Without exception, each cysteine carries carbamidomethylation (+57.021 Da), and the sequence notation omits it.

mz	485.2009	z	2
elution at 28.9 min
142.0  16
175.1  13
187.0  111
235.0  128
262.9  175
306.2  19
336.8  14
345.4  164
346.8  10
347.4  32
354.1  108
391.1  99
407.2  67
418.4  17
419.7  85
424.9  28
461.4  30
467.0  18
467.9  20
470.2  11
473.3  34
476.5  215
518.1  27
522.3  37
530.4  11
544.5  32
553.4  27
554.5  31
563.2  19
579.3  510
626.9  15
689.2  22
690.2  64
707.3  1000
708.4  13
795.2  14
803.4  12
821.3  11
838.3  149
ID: MMQGDTMR [confident]
Formula: C36H64N12O13S3
Precursor mass error: -0.6 ppm
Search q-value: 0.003
Neutral mass: 968.387 Da
Specificity: one end was not made by the enzyme
Order taken from the database: M7-R8
Peak identities:
a2: 235.0
b2: 262.9
y2: 306.2
y6-H2O^2: 345.4
y6^2: 354.1
b3: 391.1
y3: 407.2
y7^2: 419.7
precursor-H2O^2: 476.5
y4: 522.3
y5: 579.3
y6-H2O: 689.2
y6-NH3: 690.2
y6: 707.3
y6 13C: 708.4
y7: 838.3

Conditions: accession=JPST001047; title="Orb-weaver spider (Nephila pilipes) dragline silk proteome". Species: Nephila pilipes. Sample details: material: dragline silk. The proteins were cleaved with trypsin. Instrument for these spectra: LTQ Orbitrap. MS2 resolution: low (0.5 m/z tolerance).